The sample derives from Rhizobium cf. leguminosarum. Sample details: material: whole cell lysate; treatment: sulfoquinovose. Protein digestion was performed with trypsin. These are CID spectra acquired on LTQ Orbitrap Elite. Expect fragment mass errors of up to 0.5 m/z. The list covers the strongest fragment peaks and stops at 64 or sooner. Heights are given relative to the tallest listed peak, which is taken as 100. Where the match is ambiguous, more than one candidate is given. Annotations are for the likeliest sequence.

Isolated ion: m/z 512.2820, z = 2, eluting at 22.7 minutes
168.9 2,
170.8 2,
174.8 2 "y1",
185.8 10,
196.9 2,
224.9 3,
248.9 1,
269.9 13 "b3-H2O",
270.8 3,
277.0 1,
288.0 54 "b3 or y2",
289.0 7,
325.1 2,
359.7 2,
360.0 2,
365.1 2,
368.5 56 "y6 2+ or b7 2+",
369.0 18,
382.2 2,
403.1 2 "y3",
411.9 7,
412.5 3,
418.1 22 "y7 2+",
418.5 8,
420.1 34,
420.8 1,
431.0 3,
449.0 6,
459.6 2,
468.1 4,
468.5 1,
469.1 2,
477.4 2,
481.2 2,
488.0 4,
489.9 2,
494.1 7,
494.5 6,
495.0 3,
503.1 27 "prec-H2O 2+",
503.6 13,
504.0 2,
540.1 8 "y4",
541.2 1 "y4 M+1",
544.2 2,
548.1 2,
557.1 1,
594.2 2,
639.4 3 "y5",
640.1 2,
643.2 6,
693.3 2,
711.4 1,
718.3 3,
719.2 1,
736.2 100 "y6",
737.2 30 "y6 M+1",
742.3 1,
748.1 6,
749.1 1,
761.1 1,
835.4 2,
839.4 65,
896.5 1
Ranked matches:
1) STVPVHDIR | 99%
Modifications: none | Molecular formula: C44H74N14O14 | Theoretical neutral mass: 1022.5509 Da | Precursor mass error: -1.4 ppm | Matched intensity: 54% | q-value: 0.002